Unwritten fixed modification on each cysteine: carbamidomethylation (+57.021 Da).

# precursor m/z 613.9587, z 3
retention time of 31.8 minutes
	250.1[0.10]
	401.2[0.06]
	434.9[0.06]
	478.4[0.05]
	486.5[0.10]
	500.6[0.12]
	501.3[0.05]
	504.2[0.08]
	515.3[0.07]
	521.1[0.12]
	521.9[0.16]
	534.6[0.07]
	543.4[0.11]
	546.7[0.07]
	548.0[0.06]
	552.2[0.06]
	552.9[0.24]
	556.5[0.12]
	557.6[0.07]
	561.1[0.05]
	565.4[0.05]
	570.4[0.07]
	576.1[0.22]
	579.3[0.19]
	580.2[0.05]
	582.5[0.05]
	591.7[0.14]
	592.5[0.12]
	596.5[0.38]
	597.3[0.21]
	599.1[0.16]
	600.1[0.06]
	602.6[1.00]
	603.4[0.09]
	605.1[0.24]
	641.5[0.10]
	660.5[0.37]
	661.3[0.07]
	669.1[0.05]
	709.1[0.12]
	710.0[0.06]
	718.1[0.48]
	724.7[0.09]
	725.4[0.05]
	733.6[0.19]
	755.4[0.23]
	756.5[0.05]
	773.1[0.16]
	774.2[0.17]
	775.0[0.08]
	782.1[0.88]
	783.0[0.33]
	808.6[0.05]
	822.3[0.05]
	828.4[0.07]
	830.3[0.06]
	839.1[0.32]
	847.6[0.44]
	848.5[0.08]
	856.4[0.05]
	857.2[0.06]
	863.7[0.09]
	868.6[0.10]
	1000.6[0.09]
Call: NYKDHANELNHEVEK - 0.99
Modified residues: none; Monoisotopic mass: 1838.8547 Da; Mass error: -0.3 ppm; Explained intensity: 37%; Bond coverage: 11 of 14; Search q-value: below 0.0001
Fragment matches:
641.5 y5
755.4 y6
868.6 y7
556.5 y9(2+)
660.5 y11(2+)
718.1 y12(2+)
782.1 y13(2+)
863.7 y14(2+)
576.1 y14(3+)
521.1 b4
543.4 b9(2+)
669.1 b11(2+)
733.6 b12(2+)
847.6 b14(2+)
250.1 a2
756.5 y6 isotope

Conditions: The sample was sourced from Staphylococcus aureus subsp. aureus str. Newman. The protein sample was treated with trypsin for digestion. Peptides were fragmented with CID. Fragments were measured at unit resolution, so match them within 0.5 m/z.